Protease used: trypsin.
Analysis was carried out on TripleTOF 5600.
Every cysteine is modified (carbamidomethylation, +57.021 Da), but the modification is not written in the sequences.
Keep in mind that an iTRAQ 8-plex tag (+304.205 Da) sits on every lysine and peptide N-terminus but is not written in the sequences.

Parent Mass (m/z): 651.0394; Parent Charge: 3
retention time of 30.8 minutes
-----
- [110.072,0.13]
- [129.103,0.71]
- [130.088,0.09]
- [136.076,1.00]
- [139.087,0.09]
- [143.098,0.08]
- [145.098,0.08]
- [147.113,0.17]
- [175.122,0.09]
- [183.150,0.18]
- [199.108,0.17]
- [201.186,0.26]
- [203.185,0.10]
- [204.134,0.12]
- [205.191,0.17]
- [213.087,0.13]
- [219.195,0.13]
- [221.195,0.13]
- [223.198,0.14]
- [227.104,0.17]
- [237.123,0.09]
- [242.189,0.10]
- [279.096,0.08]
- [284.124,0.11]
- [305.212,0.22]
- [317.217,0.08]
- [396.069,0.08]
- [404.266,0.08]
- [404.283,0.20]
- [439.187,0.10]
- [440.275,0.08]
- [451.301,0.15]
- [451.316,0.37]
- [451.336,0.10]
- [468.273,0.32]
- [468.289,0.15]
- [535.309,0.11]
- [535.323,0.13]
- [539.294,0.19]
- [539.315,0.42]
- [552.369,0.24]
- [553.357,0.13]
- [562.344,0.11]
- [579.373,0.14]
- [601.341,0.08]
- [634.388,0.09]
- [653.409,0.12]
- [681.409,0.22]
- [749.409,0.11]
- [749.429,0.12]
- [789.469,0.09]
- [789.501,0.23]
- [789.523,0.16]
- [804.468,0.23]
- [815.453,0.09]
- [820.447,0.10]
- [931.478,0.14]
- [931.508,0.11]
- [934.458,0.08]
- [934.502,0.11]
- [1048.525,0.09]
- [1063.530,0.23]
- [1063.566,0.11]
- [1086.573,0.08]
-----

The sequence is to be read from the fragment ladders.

Precursor m/z 651.0394 at 3+ works out to 1950.096 Da neutral mass.

Beginning at water plus a proton (19.018), read the y ions from the C-terminus:
y1 451.316: +432.298 = K(+304.21)
y2 579.373: +128.057 = Q
y4 789.523: +210.150 = possibly L/I + P
Delta mass, final y ion to intact peptide (MH+): 1161.58 = unidentified residues

b ions: N-terminus first, starting mass one proton (1.007):
b1 404.283: +403.276 = V with the terminal +304.21
b2 535.323: +131.040 = M
b3 634.388: +99.065 = V
b4 749.409: +115.021 = D
b5 820.447: +71.038 = A
b6 934.502: +114.055 = N
b7 1063.530: +129.028 = E

Given the precursor mass, the b ion at 1063.530 and the y ion at 789.523 break bonds that are 99.06 apart: V

So far the sequence reads VMVDANEV<gap 210.150>QK, with masses in place of the unread parts.

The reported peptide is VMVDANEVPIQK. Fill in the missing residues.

Gap 210.150 -> PI (210.137)
Its calculated mass is 1950.107 Da, and the precursor gives 1950.096.

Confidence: 0.99
Annotation: 305.212 = cleaved tag, 404.283 = b1, 451.316 = y1, 535.323 = b2, 562.344 = y2-NH3, 579.373 = y2, 634.388 = b3, 749.409 = b4, 789.523 = y4, 820.447 = b5, 934.502 = b6, 1063.530 = b7